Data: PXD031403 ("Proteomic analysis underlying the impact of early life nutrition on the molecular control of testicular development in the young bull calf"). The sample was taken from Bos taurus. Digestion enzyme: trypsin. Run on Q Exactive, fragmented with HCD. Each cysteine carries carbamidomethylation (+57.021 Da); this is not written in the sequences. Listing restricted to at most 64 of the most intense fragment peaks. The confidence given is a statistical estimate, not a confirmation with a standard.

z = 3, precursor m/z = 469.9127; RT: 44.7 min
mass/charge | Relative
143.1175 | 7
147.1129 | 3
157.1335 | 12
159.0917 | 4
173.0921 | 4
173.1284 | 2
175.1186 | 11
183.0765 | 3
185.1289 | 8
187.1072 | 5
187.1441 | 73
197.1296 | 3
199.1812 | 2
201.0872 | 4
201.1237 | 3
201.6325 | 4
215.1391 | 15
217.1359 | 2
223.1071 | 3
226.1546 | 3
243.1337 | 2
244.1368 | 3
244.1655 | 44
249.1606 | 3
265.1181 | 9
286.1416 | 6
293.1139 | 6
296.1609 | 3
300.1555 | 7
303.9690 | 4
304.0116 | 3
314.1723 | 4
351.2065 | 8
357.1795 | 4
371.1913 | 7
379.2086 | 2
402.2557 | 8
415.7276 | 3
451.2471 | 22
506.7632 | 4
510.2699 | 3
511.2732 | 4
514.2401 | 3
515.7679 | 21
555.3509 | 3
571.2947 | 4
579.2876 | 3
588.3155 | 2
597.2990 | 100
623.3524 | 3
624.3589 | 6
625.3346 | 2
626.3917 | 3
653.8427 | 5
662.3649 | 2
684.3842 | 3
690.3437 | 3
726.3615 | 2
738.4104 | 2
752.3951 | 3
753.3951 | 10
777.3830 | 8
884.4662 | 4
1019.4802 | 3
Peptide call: TLYEAELADARR
Match confidence: 99%
Mods: none
Formula: C60H98N18O21
Theoretical neutral mass: 1406.7154 Da
Bonds covered: 9 of 11
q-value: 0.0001
Species: Bos taurus
Observed mass: 1406.716 Da
Peak annotations: 173.0921 int. EA-CO | 175.1186 y1 | 183.0765 int. EA-H2O | 187.1441 a2 | 197.1296 b2-H2O | 201.0872 int. EA | 201.6325 y3++ | 215.1391 b2 | 243.1337 int. EL | 265.1181 int. YE-CO | 293.1139 int. YE | 300.1555 int. LAD | 351.2065 y6++ | 371.1913 int. LADA | 402.2557 y3 | 415.7276 y7++ | 451.2471 y8++ | 506.7632 y9-H2O++ | 515.7679 y9++ | 571.2947 y5-NH3 | 588.3155 y5 | 597.2990 y10++ | 653.8427 y11++ | 684.3842 y6-NH3 | 884.4662 y8-NH3
Probable co-eluting peptide: ALEIYATR (2+, m/z 468.76): 185.1289 b2 | 314.1723 b3 | 510.2699 y4 | 623.3524 y5 | 752.3951 y6